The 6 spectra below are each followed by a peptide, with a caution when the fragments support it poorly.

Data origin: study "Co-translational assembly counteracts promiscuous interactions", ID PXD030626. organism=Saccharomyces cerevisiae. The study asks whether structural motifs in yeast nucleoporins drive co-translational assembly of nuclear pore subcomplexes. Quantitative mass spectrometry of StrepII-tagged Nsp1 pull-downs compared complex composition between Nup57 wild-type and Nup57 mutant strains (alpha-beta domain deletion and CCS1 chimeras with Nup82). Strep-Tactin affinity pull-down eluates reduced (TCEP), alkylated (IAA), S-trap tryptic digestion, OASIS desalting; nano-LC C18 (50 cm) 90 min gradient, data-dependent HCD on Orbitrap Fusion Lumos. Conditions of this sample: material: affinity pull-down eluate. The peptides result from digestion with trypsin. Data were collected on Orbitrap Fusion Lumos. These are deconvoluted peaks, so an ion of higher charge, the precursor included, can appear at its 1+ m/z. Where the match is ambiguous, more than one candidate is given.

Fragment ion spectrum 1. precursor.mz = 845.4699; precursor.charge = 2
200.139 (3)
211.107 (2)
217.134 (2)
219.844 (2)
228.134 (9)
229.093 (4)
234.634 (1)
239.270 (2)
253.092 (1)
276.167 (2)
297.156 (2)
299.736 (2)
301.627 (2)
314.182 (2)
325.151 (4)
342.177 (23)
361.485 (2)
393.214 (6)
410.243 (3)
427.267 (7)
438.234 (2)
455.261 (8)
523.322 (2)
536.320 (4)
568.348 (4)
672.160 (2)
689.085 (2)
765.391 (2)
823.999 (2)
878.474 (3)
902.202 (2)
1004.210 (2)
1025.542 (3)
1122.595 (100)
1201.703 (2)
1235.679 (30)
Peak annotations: 276.167 [y2 +TR], 536.320 [y4 +IF], 765.391 [y6 +ND], 878.474 [y7 +I], 1025.542 [y8 +F], 1122.595 [y9 +P], 1235.679 [y10 +L], 228.134 [b2 +LN], 342.177 [b3 +N], 455.261 [b4 +I], 568.348 [b5 +L], 211.107 [b2-NH3], 325.151 [b3-NH3], 438.234 [b4-NH3], 200.139 [a2], 314.182 [a3], 427.267 [a4], 229.093 [int(NN)]
Assignment: LNNILPFINDIFTR (confident, 99%)
Monoisotopic mass: 1688.9250 Da
Cleavages seen: 9 of 13
Species: Saccharomyces cerevisiae
Observed mass: 1688.925 Da
Stretches of unproven order: L1-N2, N9-D10, I11-F12, T13-R14

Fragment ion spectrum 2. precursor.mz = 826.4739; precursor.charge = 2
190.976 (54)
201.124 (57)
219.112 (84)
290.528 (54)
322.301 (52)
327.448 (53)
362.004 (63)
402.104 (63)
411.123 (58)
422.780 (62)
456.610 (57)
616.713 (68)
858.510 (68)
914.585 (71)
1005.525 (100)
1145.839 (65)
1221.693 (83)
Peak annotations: 858.510 [y8], 1221.693 [y11 +SYL], 219.112 [b2 +AF]
Assignment: AFVLSYLQQLASALK (tentative, 60%) / none of these (tentative, 40%)
Observed mass: 1650.933 Da

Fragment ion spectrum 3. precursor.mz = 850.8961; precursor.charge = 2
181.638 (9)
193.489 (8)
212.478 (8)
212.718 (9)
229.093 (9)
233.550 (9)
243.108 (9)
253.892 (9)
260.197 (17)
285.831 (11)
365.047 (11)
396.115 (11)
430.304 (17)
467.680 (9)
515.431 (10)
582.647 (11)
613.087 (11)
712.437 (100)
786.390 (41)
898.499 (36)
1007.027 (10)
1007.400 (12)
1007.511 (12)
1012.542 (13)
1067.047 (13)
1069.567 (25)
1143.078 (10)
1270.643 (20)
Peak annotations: 260.197 [y2 +IK], 430.304 [y4 +GL], 712.437 [y7 +PNA], 898.499 [y9 +GE], 1012.542 [y10 +N], 1069.567 [y11 +G], 1270.643 [y13 +SN], 229.093 [int(GNG)], 243.108 [int(NAG)]
Assignment: DGNGSSNGNGEPNAGLIK (fairly confident, 90%)
Monoisotopic mass: 1699.7762 Da
Cleavages seen: 7 of 17
Species: Saccharomyces cerevisiae
Observed mass: 1699.778 Da
Stretches of unproven order: D1-S5, S6-N7, G10-E11, P12-A14, G15-L16, I17-K18

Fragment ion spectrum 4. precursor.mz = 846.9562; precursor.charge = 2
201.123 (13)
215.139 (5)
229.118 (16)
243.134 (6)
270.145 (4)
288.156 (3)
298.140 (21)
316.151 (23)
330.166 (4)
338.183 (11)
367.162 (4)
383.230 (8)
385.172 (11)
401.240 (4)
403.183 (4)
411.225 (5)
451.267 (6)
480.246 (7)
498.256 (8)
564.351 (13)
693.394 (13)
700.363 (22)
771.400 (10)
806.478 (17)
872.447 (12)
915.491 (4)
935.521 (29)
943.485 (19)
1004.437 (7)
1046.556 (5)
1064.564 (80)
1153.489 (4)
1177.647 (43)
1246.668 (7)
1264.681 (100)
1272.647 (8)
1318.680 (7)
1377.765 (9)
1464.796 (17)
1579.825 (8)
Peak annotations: 338.183 [y2 +YR], 451.267 [y3 +L], 564.351 [y4 +L], 693.394 [y5 +E], 806.478 [y6 +L], 935.521 [y7 +E], 1064.564 [y8 +E], 1177.647 [y9 +I], 1264.681 [y10 +S], 1377.765 [y11 +L], 1464.796 [y12 +S], 1579.825 [y13 +D], 229.118 [b2 +ID], 316.151 [b3 +S], 1046.556 [y8-H2O], 1246.668 [y10-H2O], 298.140 [b3-H2O], 411.225 [b4-H2O], 498.256 [b5-H2O], 201.123 [a2], 288.156 [a3], 215.139 [int(IE-CO)], 243.134 [int(IE)], 330.166 [int(SIE)], 401.240 [int(SLSI)], 403.183 [int(DSLS)]
Assignment: IDSLSIEELELLYR (confident, 99%)
Monoisotopic mass: 1691.8982 Da
Cleavages seen: 12 of 13
Species: Saccharomyces cerevisiae
Observed mass: 1691.898 Da
Stretches of unproven order: Y13-R14

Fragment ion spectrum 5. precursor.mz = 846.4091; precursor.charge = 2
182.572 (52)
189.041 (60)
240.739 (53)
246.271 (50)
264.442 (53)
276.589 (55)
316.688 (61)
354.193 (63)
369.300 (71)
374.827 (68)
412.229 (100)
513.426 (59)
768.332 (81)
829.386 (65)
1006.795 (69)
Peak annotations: 412.229 [y3 +HQK], 768.332 [b7]
Assignment: [Gln->pyro-Glu]-QQTNNQAQAEALHQK (tentative, 60%) / none of these (tentative, 40%)
Observed mass: 1690.804 Da

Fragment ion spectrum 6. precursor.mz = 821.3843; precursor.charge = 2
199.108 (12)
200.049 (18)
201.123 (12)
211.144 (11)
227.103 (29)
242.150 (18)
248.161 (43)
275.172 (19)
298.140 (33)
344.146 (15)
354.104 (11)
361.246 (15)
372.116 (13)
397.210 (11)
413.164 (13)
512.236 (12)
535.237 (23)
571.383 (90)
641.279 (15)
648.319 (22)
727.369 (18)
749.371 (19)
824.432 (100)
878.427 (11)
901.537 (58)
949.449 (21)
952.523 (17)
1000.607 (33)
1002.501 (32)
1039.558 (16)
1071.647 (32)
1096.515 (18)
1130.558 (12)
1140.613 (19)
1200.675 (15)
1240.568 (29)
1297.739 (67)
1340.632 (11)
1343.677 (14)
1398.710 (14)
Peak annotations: 535.237 [y5], 648.319 [y6 +I], 749.371 [y7 +T], 949.449 [y9 +EA], 1096.515 [y10 +F], 1240.568 [y12 +GS]
Assignment: LGSGSGSFEATITDDGK (fairly confident, 90%)
Monoisotopic mass: 1640.7530 Da
Cleavages seen: 6 of 16
Species: Saccharomyces cerevisiae
Observed mass: 1640.754 Da
Stretches of unproven order: L1-S5, G6-S7, E9-A10, T13-K17